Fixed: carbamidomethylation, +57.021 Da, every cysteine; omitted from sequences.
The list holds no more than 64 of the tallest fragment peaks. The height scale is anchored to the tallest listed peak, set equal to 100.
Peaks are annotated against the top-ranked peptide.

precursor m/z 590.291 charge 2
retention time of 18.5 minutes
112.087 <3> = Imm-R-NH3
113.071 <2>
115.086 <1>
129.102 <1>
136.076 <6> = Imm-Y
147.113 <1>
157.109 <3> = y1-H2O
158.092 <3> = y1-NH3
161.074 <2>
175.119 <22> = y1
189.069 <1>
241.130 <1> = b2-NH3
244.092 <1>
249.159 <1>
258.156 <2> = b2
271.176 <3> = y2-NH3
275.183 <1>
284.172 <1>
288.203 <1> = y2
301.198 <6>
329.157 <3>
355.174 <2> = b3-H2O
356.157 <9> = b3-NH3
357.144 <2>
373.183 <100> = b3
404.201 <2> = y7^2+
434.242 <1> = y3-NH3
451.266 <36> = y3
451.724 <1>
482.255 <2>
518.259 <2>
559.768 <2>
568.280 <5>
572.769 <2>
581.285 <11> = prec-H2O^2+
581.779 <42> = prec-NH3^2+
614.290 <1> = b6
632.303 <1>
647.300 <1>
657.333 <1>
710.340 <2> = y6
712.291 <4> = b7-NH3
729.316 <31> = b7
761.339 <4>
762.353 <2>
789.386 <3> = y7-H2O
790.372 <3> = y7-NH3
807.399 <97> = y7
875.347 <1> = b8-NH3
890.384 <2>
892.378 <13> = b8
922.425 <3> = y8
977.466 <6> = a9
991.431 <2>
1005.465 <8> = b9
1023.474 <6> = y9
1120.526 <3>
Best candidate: RTDPSGDYIR, 0.99
Elemental formula: C49H78N16O18
Calculated monoisotopic mass: 1178.5680 Da
Share of listed intensity explained: 89%
Bonds covered: 8 of 9
Stretches of unproven order: S5-G6

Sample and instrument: The sample: run type: standard. Acquired with HCD fragmentation. Material: synthetic peptides.